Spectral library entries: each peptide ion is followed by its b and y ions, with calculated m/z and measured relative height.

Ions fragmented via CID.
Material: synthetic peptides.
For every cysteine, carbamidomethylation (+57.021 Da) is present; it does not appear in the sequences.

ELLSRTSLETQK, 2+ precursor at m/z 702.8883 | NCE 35
243.134 (3) "b_2+"
275.171 (7) "y_2+"
353.193 (2) "y_6++"
356.218 (4) "b_3+"
376.219 (40) "y_3+"
394.219 (2) "b_7++"
443.250 (9) "b_4+"
450.761 (5) "b_8++"
505.262 (20) "y_4+"
525.283 (9) "y_9++"
565.806 (10) "b_10++"
581.825 (21) "y_10++"
599.351 (9) "b_5+"
618.346 (12) "y_5+"
629.836 (14) "b_11++"
638.367 (45) "y_11++"
787.431 (16) "b_7+"
806.425 (14) "y_7+"
900.515 (42) "b_8+"
962.527 (5) "y_8+"
1029.557 (100) "b_9+"
1049.559 (9) "y_9+"
1130.605 (38) "b_10+"
1162.643 (11) "y_10+"
1258.664 (45) "b_11+"
1275.727 (2) "y_11+"

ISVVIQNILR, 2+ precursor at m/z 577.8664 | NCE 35
175.119 (6) "y_1+"
201.123 (8) "b_2+"
288.203 (18) "y_2+"
300.192 (9) "b_3+"
322.198 (1) "y_5++"
378.740 (6) "y_6++"
399.260 (34) "b_4+"
401.287 (10) "y_3+"
428.274 (10) "y_7++"
477.808 (36) "y_8++"
512.344 (28) "b_5+"
515.330 (95) "y_4+"
521.324 (13) "y_9++"
640.403 (30) "b_6+"
643.389 (100) "y_5+"
754.446 (6) "b_7+"
756.473 (95) "y_6+"
855.541 (79) "y_7+"
867.530 (10) "b_8+"
954.609 (18) "y_8+"
980.614 (10) "b_9+"
1041.641 (8) "y_9+"

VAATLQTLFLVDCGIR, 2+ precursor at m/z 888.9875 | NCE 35
288.203 (2) "y_2+"
343.198 (3) "b_4+"
345.224 (6) "y_3+"
456.282 (6) "b_5+"
505.255 (19) "y_4+"
584.340 (6) "b_6+"
597.321 (2) "y_10++"
620.282 (100) "y_5+"
661.350 (1) "y_11++"
685.388 (7) "b_7+"
717.892 (6) "y_12++"
719.350 (64) "y_6+"
768.416 (4) "y_13++"
798.472 (28) "b_8+"
832.435 (56) "y_7+"
945.540 (16) "b_9+"
979.503 (79) "y_8+"
1058.625 (22) "b_10+"
1092.587 (25) "y_9+"
1157.693 (40) "b_11+"
1193.635 (26) "y_10+"
1272.720 (11) "b_12+"
1321.693 (21) "y_11+"
1432.750 (5) "b_13+"
1434.777 (8) "y_12+"
1489.772 (1) "b_14+"
1535.825 (5) "y_13+"
1602.856 (14) "b_15+"

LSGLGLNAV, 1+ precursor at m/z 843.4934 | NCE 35
303.166 (3) "y_3+"
371.229 (2) "b_4+"
416.250 (5) "y_4+"
428.250 (15) "b_5+"
473.272 (10) "y_5+"
541.334 (43) "b_6+"
586.356 (11) "y_6+"
643.377 (44) "y_7+"
655.377 (37) "b_7+"
726.414 (100) "b_8+"
730.409 (7) "y_8+"

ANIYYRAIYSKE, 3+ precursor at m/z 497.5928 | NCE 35
186.087 (20) "b_2+"
263.629 (2) "y_4++"
299.171 (14) "b_3+"
355.690 (1) "y_6++"
363.187 (3) "y_3+"
391.203 (4) "b_6++"
426.722 (16) "b_7++"
433.740 (16) "y_7++"
462.235 (12) "b_4+"
483.264 (11) "b_8++"
515.272 (55) "y_8++"
526.251 (33) "y_4+"
564.795 (4) "b_9++"
596.803 (100) "y_9++"
608.311 (2) "b_10++"
625.298 (2) "b_5+"
639.335 (5) "y_5+"
653.346 (70) "y_10++"
672.359 (2) "b_11++"
710.372 (13) "y_6+"
852.436 (2) "b_7+"

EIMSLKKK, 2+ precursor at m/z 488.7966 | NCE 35
147.113 (21) "y_1+"
243.134 (32) "b_2+"
258.697 (5) "y_4++"
275.208 (11) "y_2+"
302.213 (11) "y_5++"
367.733 (32) "y_6++"
374.174 (11) "b_3+"
403.303 (47) "y_3+"
415.744 (26) "b_7++"
424.275 (63) "y_7++"
461.206 (100) "b_4+"
516.387 (16) "y_4+"
574.291 (11) "b_5+"
603.419 (42) "y_5+"
702.385 (16) "b_6+"
734.459 (74) "y_6+"
830.480 (68) "b_7+"
847.543 (37) "y_7+"

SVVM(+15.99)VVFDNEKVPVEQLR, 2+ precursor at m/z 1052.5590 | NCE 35
416.262 (6) "y_3+"
532.280 (3) "b_5+"
545.304 (6) "y_4+"
631.348 (3) "b_6+"
741.425 (100) "y_6+"
836.457 (6) "y_14++"
840.494 (23) "y_7+"
909.975 (3) "y_15++"
959.509 (6) "y_16++"
968.589 (13) "y_8+"
1007.487 (6) "b_9+"
1009.043 (10) "y_17++"
1097.631 (6) "y_9+"
1136.529 (6) "b_10+"
1211.674 (23) "y_10+"
1264.624 (6) "b_11+"
1326.701 (10) "y_11+"
1363.693 (39) "b_12+"
1473.770 (19) "y_12+"
1572.838 (10) "y_13+"
1929.999 (19) "b_17+"

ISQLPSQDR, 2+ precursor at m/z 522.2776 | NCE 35
201.123 (2) "b_2+"
290.146 (2) "y_2+"
301.648 (6) "y_5++"
329.182 (22) "b_3+"
422.220 (19) "y_7++"
442.266 (40) "b_4+"
465.736 (8) "y_8++"
505.237 (5) "y_4+"
539.319 (1) "b_5+"
602.289 (100) "y_5+"
715.373 (25) "y_6+"
754.409 (1) "b_7+"
843.432 (6) "y_7+"
869.436 (1) "b_8+"
930.464 (3) "y_8+"